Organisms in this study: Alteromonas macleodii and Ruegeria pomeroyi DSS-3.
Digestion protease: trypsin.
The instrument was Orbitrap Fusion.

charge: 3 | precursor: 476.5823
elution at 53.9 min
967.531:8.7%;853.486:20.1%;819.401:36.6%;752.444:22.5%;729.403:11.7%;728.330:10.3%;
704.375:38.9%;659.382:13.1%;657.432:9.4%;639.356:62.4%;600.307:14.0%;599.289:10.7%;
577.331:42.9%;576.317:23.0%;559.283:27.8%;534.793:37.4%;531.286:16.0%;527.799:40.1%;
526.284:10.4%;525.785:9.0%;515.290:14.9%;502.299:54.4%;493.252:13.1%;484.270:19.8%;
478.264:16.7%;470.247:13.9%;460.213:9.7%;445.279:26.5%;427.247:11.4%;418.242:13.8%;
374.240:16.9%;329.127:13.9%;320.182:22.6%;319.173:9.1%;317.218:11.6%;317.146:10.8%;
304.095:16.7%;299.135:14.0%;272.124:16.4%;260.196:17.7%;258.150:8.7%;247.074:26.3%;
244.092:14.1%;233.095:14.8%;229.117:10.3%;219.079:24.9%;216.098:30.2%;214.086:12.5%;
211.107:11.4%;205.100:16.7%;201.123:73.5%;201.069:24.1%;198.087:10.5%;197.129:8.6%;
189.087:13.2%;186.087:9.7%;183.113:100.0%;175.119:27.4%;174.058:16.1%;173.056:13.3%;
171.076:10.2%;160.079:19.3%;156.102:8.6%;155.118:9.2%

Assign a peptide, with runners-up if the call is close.
EVMTNTLHGQGIK
Probability correct: 99%

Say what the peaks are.
a2	201.123
b2-H2O	211.107
b2	229.117
y2	260.196
internal TNT-H2O	299.135
internal TNT	317.146
y3	317.218
y6^2	320.182
y8-H2O^2	418.242
y8^2	427.247
y4	445.279
y9^2	484.270
y5	502.299
y10-H2O^2	525.785
y10-NH3^2	526.284
y10^2	534.793
y11^2	600.307
y6	639.356
y7	752.444
y8	853.486
y9	967.531
Probably mixed in: MDGAMANLK (2+), giving b2 247.074, b3 304.095, y3 374.240, y5 576.317, y7 704.375, y8 819.401